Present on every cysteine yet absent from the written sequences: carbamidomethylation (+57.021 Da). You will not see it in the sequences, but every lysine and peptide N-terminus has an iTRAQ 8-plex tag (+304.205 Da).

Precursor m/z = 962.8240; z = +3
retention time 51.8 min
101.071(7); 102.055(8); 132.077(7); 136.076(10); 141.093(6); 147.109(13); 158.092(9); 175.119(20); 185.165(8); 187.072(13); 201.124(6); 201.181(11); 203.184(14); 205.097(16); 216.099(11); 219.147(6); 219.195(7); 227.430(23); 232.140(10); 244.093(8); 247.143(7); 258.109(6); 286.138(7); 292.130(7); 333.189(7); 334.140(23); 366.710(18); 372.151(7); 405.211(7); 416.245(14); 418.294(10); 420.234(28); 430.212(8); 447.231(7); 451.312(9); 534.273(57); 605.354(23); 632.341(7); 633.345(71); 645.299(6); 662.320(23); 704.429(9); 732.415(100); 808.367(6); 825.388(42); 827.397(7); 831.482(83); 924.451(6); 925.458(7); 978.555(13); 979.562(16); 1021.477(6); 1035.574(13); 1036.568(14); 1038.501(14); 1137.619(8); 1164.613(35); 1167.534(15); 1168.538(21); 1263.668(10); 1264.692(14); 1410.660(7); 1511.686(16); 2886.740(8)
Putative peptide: DNVVVFGEVITNQENVYQSNTGR
P(correct): 99%
Modifications: only the fixed ones
Calculated monoisotopic mass: 2885.4462 Da
Precursor mass error: +1.4 ppm
Share of listed intensity explained: 76%
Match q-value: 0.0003
Order taken from the database: I10-Q13, Q18-S19
Fragment assignments: 101.071: Imm-Q, 102.055: Imm-E, 136.076: Imm-Y, 158.092: y1-NH3, 175.119: y1, 187.072: GE internal, 205.097: FG internal, 216.099: TN internal, 219.147: VF-CO internal, 232.140: y2, 244.093: EN internal, 247.143: VF internal, 258.109: QE internal, 286.138: GEV internal, 292.130: YQ internal, 333.189: y3, 334.140: FGE internal, 372.151: NQE internal, 420.234: b1, 430.212: y4-NH3, 447.231: y4, 534.273: b2, 605.354: a3, 633.345: b3, 645.299: y6-NH3, 662.320: y6, 732.415: b4, 808.367: y7-NH3, 825.388: y7, 831.482: b5, 924.451: y8, 925.458: y8 13C, 978.555: b6, 979.562: b6 13C, 1021.477: y9-NH3, 1035.574: b7, 1038.501: y9, 1164.613: b8, 1167.534: y10, 1168.538: y10 13C, 1263.668: b9

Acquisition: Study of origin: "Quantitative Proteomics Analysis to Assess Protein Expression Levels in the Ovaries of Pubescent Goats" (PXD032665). Source species: Capra hircus. The enzyme used for digestion was trypsin. The spectra were recorded on Q Exactive HF.